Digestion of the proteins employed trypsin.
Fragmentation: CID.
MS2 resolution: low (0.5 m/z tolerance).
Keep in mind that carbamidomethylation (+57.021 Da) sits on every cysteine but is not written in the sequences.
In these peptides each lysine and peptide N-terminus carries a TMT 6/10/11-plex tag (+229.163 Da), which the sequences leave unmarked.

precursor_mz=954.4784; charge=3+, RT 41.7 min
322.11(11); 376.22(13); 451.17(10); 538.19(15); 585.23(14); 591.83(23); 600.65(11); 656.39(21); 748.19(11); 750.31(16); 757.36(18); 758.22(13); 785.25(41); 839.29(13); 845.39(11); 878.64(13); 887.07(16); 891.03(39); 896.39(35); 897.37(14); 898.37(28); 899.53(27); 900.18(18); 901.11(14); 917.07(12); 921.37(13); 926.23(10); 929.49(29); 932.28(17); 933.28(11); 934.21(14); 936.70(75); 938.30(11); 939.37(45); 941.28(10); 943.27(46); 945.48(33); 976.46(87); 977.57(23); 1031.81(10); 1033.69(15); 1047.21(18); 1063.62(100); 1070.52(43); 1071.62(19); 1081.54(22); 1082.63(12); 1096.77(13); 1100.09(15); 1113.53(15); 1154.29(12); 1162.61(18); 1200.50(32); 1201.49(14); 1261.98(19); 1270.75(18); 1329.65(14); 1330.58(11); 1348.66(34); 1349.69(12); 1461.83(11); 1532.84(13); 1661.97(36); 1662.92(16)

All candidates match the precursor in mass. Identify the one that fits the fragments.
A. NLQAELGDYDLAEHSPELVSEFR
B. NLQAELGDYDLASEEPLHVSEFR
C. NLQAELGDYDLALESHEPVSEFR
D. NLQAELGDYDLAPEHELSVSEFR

A, i.e. NLQAELGDYDLAEHSPELVSEFR. b and y ions that find a matching peak: 25 for A, 18 for B, 17 for C and 17 for D.

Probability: 99%
Labelled peaks: y2 at 322.11 | y3 at 451.17 | y4 at 538.19 | y6 at 750.31 | y8 at 976.46 | y9 at 1063.62 | y10 at 1200.50 | y11 at 1329.65 | y15^2 at 896.39 | b3 at 585.23 | b4 at 656.39 | b5 at 785.25 | b6 at 898.37 | b8 at 1070.52 | b10 at 1348.66 | b11 at 1461.83 | b12 at 1532.84 | b13 at 1661.97 | b14^2 at 900.18 | b15^2 at 943.27 | b18^2 at 1113.53 | b19^2 at 1162.61 | b21^2 at 1270.75 | b14-H2O^2 at 891.03 | y13^2 or a5 at 757.36 | y8 iso1 at 977.57 | b8 iso1 at 1071.62 | y10 iso1 at 1201.49 | b10 iso1 at 1349.69 | b13 iso1 at 1662.92